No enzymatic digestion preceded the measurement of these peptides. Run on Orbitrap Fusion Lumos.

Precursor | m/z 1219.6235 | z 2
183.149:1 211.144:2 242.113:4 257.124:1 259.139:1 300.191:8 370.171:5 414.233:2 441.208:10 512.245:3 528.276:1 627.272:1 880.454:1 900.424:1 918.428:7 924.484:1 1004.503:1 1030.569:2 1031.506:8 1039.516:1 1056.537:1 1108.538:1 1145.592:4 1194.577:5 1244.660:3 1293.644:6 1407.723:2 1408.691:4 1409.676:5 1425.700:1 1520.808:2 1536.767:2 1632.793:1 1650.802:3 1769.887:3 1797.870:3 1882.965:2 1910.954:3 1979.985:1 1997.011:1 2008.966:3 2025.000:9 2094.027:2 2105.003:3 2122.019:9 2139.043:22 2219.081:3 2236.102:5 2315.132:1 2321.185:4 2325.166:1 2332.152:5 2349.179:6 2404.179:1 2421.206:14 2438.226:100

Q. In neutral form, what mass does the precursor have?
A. Result 2437.232 Da; calc: (m/z − 1.00728) × 2.

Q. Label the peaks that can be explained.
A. 300.191 y3 | 414.233 y4 | 528.276 y5 | 1030.569 y9 | 1145.592 y10 | 1244.660 y11 | 1407.723 y12 | 1520.808 y13 | 2325.166 y20 | 242.113 b2 | 370.171 b3 | 441.208 b4 | 512.245 b5 | 627.272 b6 | 918.428 b8 | 1031.506 b9 | 1194.577 b10 | 1293.644 b11 | 1536.767 b13 | 1650.802 b14 | 1797.870 b15 | 1910.954 b16 | 2025.000 b17 | 2139.043 b18 | 2236.102 b19 | 2349.179 b20 | 900.424 b8-H2O | 1632.793 b14-H2O | 2122.019 b18-NH3 | 2219.081 b19-NH3 | 2332.152 b20-NH3 | 1769.887 a15 | 1882.965 a16 | 1997.011 a17 | 2321.185 a20 | 2438.226 parent | 183.149 int PL-CO | 211.144 int PL | 257.124 int QQ

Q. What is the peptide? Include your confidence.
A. [Acetyl]-AQQAADKYLYVDKNFINNPLA
Assignment confidence: 99%

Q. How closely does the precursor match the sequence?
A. Calculation gives m/z 1219.6212, hence an error of +1.9 ppm.